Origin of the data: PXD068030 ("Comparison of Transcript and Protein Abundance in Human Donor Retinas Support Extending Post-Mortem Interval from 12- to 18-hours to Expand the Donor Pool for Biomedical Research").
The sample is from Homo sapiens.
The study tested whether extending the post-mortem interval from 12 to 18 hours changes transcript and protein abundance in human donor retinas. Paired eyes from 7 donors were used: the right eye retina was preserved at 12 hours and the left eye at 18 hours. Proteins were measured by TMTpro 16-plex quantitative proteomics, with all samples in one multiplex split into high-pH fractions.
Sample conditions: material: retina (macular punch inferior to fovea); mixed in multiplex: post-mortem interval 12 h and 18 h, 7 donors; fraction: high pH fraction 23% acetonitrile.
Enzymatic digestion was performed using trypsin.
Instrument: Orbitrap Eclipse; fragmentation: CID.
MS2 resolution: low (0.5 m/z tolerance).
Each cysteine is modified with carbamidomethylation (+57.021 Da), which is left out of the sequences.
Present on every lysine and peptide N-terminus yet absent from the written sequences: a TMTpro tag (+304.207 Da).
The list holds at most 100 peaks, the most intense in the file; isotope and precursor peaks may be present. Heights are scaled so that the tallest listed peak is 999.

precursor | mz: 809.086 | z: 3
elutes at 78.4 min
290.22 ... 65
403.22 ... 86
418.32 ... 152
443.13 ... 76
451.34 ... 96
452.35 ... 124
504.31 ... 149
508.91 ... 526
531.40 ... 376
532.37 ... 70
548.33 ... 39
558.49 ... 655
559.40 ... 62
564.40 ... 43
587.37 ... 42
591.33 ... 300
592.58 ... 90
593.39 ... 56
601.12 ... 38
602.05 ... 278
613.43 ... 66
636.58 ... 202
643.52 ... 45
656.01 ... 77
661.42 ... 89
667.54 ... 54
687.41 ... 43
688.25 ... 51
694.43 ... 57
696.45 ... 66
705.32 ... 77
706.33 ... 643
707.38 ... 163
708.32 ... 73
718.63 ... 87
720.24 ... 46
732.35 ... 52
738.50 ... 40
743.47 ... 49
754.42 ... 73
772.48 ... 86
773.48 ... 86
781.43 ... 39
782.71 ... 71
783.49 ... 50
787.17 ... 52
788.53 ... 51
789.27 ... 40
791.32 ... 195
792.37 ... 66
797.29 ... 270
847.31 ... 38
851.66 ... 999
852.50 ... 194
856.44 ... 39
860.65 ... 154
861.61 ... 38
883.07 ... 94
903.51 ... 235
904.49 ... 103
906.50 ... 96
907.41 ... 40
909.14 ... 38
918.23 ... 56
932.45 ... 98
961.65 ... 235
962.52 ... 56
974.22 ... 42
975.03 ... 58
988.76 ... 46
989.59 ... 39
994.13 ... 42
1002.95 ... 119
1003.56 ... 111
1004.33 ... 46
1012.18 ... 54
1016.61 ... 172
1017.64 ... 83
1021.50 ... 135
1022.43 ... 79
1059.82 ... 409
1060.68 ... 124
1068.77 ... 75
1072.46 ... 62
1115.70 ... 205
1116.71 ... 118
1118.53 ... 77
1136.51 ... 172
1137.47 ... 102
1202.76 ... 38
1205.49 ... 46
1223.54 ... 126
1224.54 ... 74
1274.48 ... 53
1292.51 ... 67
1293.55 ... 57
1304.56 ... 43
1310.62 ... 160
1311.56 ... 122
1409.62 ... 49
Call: ILPGSMIVSSDDTVDSTIDR (0.99)
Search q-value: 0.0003
Organism: Homo sapiens
Observed mass: 2424.236 Da
Stretches of unproven order: P3-S5, T13-V14, D19-R20
Interpreted peaks:
- y2, 290.22
- y3, 403.22
- b1, 418.32
- b6++, 452.35
- y4, 504.31
- b7++, 508.91
- b2, 531.40
- b2 isotope, 532.37
- b8++, 558.49
- y5, 591.33
- b9++, 602.05
- b10-H2O++, 636.58
- y12++, 656.01
- b4-H2O, 667.54
- y13++, 705.32
- y6, 706.33
- y6 isotope, 707.38
- b5, 772.48
- b14-H2O++, 851.66
- b14++, 860.65
- b6, 903.51
- b6 isotope, 904.49
- y8, 906.50
- y8 isotope, 907.41
- b16++, 961.65
- b17++, 1012.18
- b7, 1016.61
- b7 isotope, 1017.64
- y9, 1021.50
- y9 isotope, 1022.43
- b18-H2O++, 1059.82
- b18++, 1068.77
- b8, 1115.70
- b8 isotope, 1116.71
- y10-H2O, 1118.53
- y10, 1136.51
- y10 isotope, 1137.47
- b9, 1202.76
- y11, 1223.54
- y11 isotope, 1224.54
- y12, 1310.62
- y12 isotope, 1311.56
- y13, 1409.62